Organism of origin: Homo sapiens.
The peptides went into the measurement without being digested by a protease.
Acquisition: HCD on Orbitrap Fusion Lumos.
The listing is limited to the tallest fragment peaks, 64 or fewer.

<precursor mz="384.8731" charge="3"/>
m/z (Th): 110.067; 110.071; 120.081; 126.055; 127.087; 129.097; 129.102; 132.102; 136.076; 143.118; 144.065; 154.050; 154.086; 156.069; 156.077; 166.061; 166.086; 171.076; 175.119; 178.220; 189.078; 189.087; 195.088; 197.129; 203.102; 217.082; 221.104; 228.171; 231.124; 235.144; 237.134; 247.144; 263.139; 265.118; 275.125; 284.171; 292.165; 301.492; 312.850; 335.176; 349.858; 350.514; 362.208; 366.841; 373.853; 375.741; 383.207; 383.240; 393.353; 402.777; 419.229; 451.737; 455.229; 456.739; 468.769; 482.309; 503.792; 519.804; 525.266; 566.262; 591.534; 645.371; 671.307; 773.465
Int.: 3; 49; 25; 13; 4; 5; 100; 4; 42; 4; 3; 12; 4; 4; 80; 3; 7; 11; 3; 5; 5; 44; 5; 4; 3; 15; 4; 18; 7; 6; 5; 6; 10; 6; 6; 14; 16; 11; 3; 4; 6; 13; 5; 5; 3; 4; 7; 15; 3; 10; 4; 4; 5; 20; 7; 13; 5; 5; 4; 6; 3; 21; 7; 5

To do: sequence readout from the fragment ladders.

For precursor m/z 384.8731 and charge 3+: neutral mass 1151.597 Da.

We read the y series from the C-terminus, starting from water plus a proton (19.018):
y1 156.077: +137.059 = H
y2 284.171: +128.094 = K
y3 383.240: +99.069 = V
y4 482.309: +99.069 = V
y5 645.371: +163.062 = Y
y6 773.465: +128.094 = K
Going from the last y ion to the whole peptide (MH+): 379.14 = residues not identified by this step

b series, reading in from the N-terminus, initial value a proton (1.007):
b2 217.082: +216.075 = a gap consistent with C + L/I, or D + T, or E + S
b ion 671.307: +454.225 = residues not identified by this step

Given the precursor mass, the b ion at 217.082 and the y ion at 773.465 break bonds that are 163.07 apart: Y

Reading, N- to C-terminus: [216.075 Da]YKYVVKH (unresolved stretches are given as masses).

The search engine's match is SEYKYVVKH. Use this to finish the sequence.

216.075 Da is SE, whose residues add up to 216.075.
Total: 1151.598 Da calculated, 1151.597 Da from the precursor.

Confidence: confident, 99%
Annotation: 110.071 imm. H, 136.076 imm. Y, 156.077 y(1), 189.087 a(2), 217.082 b(2), 228.171 int(VK), 235.144 int(YV-CO), 263.139 int(YV), 284.171 y(2), 292.165 int(YK), 312.850 y(7)³⁺, 362.208 int(YVV), 383.240 y(3), 455.229 int(YKY), 468.769 y(7)²⁺, 482.309 y(4), 645.371 y(5), 671.307 b(5), 773.465 y(6)